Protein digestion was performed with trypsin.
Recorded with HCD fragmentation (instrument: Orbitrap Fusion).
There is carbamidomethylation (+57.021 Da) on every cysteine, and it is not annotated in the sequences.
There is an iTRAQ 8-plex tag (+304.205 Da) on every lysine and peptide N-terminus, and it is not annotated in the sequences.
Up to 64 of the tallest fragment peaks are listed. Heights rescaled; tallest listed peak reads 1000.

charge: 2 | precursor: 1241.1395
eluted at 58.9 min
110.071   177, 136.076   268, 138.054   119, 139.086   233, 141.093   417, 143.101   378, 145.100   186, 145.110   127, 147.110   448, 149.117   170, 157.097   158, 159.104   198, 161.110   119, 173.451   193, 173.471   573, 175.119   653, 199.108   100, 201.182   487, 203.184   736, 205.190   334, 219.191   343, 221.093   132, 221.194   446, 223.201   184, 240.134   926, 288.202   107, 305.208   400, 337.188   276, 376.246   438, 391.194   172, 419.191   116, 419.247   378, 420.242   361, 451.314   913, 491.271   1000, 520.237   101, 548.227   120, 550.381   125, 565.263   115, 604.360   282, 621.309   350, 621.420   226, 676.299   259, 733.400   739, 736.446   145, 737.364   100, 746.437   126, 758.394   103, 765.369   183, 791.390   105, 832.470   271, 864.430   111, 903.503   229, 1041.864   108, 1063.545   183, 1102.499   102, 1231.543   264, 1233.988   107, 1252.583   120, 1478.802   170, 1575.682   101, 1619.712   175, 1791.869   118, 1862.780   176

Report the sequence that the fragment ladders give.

The neutral mass of the precursor (m/z 1241.1395, 2+) is 2480.264 Da.

Starting from water plus a proton (19.018), the y series reads from the C-terminus:
y1 451.314: +432.296 = K(+304.21)
y2 550.381: +99.067 = V
y3 621.420: +71.039 = A
y4 736.446: +115.026 = D
Delta mass, final y ion to intact peptide (MH+): 1744.83 = a gap, left open

From a start of one proton (1.007), the b ions read from the N-terminal end:
b1 376.246: +375.239 = A with the terminal +304.21
b2 491.271: +115.025 = D
b3 604.360: +113.089 = L/I
b4 733.400: +129.040 = E
b5 832.470: +99.070 = V
b6 903.503: +71.033 = A
b7 1063.545: +160.042 = C(+57.02)

The complement of y 736.446 lies 682.29 from b 1063.545: a gap, left open

Putting the steps together: ADLEVAC[682.29]DAVK. This is not a full sequence. Mass does not tell L from I, so L stands for either.

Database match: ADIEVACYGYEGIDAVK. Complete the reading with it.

- YGYEGI: calculated 682.296, observed 682.29
The whole peptide comes to 2480.272 Da, against 2480.264 measured.

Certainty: secure, 99%
Peak assignments:
136.076 immonium Y
376.246 b1
451.314 y1
491.271 b2
550.381 y2
604.360 b3
621.420 y3
733.400 b4
736.446 y4
832.470 b5
903.503 b6
1063.545 b7
Looks chimeric with: NSDGSVSWDEYNIQMYDR (2+), giving y1 175.119, b3 621.309, b5 765.369, b6 864.430, y8 1102.499, y15 1862.780